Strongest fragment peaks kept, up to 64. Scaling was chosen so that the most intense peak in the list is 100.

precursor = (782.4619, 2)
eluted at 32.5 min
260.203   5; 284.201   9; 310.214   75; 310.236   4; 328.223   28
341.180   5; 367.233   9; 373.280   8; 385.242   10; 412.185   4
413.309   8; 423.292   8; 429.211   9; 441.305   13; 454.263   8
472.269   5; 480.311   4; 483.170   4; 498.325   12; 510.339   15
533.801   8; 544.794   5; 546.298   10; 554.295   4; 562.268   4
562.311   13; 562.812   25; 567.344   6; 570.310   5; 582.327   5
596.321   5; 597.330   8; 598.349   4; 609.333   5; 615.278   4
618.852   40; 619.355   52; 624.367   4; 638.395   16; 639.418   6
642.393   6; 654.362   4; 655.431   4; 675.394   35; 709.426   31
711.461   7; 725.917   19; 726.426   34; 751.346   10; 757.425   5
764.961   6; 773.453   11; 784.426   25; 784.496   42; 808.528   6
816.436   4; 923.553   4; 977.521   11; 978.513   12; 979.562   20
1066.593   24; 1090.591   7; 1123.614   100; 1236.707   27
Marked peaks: {"373.280": "y3 +LIK", "510.339": "y4 +H", "638.395": "y5 +Q", "709.426": "y6 +A", "979.562": "y9 +GNV", "1066.593": "y10 +S", "533.801": "y10^2+", "1123.614": "y11 +G", "562.311": "y11^2+", "1236.707": "y12 +I", "618.852": "y12^2+", "675.394": "y13^2+ +I", "725.917": "y14^2+ +T", "328.223": "b3 +LTI", "441.305": "b4 +I", "498.325": "b5 +G", "596.321": "b12^2+", "310.214": "b3-H2O", "423.292": "b4-H2O", "480.311": "b5-H2O", "567.344": "b6-H2O", "624.367": "b7-H2O", "413.309": "a4", "773.453": "p-H2O^2+", "385.242": "int. TIIG", "619.355": "y12^2+ M+1"}
First choice: LTIIGSGNVAQHLIK
Match probability: 50%
Lower-ranked matches: ITIIGSGNVAQHLIK [50%]
I/L variants: identical fragment masses.
Neutral mass: 1562.909 Da

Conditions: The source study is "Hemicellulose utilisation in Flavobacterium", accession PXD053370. The sample was prepared from Flavobacterium sp. F52. Sample details: material: whole cells; medium: minimal A medium with glucose. Cleaved with trypsin. Which instrument? Orbitrap Fusion.